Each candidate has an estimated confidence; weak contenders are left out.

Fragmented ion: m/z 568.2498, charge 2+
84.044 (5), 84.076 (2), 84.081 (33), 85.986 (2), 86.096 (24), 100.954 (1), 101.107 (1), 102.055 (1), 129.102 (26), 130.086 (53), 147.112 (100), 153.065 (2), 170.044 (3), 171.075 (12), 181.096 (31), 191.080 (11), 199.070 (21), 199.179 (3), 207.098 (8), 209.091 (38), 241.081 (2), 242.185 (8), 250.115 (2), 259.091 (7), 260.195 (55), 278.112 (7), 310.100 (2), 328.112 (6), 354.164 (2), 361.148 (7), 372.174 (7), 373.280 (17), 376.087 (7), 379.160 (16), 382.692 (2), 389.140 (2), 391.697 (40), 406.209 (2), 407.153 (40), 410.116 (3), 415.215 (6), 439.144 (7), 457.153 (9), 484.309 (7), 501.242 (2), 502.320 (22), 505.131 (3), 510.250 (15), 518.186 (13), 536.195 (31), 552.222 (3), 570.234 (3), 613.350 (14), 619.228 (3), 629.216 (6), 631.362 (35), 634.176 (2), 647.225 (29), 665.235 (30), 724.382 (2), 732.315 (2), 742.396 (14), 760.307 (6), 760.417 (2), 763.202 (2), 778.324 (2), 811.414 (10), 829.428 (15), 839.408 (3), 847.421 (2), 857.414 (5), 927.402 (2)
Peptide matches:
- [-17.0265]-QPS[+79.9663]EEEIIK (confidence 99%)
Molecular formula: C46H75N10O21P
Calculated mass: 1134.4846 Da
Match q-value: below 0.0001
Neutral mass: 1134.485 Da
Order not fixed by the main ion series: Q1-P2
Marked peaks: 147.11: y1, 260.20: y2, 130.09: y1-NH3, 407.15: b4-H3PO4, 209.09: b2, 631.36: y5, 84.08: imm K-NH3, 536.20: b5-H3PO4, 181.10: a2, 665.24: b6-H3PO4, 129.10: y1-H2O, 86.10: imm L/I, 502.32: y4, 373.28: y3, 829.43: y7-H3PO4, 742.40: y6-H2O, 613.35: y5-H2O, 191.08: b2-H2O, 242.19: y2-H2O, 278.11: b3-H3PO4, 259.09: int. EE, 484.31: y4-H2O, 376.09: b3, 372.17: int. EEI, 415.22: y7-H3PO4(2+), 84.04: a1, 505.13: b4, 354.16: int. EEI-H2O, 241.08: int. EE-H2O, 927.40: y7, 778.32: b7-H3PO4, 634.18: b5, 101.11: imm K, 102.06: imm E

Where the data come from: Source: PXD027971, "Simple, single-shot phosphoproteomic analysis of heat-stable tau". Organisms in this study: Macaca mulatta and Rattus norvegicus. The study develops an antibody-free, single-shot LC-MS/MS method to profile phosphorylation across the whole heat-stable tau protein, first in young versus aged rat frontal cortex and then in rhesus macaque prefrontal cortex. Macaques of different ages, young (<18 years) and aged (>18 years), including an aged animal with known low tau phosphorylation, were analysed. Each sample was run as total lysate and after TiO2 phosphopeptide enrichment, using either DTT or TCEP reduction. Experimental condition: material: dorsolateral prefrontal cortex; time: 25.3 years of age; age group: aged; extract: heat-stable fraction, TiO2 phosphopeptide enrichment. Digested with trypsin. Spectra were acquired on Q Exactive.